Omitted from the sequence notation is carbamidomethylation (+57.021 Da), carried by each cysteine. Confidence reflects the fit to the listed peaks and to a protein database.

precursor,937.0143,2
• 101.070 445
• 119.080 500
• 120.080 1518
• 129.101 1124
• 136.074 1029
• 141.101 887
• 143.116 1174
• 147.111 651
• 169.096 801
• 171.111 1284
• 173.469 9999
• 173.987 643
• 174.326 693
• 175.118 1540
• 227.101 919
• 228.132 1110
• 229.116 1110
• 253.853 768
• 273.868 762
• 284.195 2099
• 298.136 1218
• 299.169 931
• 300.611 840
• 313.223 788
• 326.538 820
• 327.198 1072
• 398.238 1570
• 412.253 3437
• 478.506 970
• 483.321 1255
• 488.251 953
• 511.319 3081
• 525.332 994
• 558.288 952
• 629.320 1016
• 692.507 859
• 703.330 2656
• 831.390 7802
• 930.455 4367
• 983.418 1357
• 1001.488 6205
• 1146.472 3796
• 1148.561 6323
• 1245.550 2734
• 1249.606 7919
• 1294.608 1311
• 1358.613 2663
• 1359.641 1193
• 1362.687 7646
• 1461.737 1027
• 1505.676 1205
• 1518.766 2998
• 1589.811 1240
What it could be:
* VALAGVLTFAVGAGQVEDR, confident
Modified residues: none | Molecular formula: C83H137N23O26 | Theoretical neutral mass: 1872.0105 Da | Matched intensity: 60% | Cleavages seen: 12 of 18 | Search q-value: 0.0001 | Protein: Collagen alpha-3(VI) chain-like protein (ROHU_018803, A0A498NB91)
Labelled peaks:
1249.606	y12
831.390	y8
1362.687	y13
1148.561	y11
1001.488	y10
930.455	y9
412.253	b5
511.319	b6
1518.766	y15
703.330	y6
284.195	b3
175.118	y1
120.080	imm F
171.111	b2
483.321	a6
1589.811	y16
143.116	a2
228.132	int. QV
229.116	int. VE
1461.737	y14
299.169	int. AVGA
101.070	imm Q
Likely interfering peptide: APEAFLVYCEIDSFGR, charge 2, m/z 937.45; its peaks: b2 169.096, b3 298.136, b6 629.320, y8 983.418, y9 1146.472, y10 1245.550

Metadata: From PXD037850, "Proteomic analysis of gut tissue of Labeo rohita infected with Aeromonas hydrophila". The sample analysed here came from Labeo rohita. Conditions of this sample: material: intestine tissue; treatment: vehicle (PBS injection); time: 48 hours post infection. Protein digestion was performed with trypsin. Tandem mass spectra were obtained on Orbitrap Fusion by means of HCD fragmentation.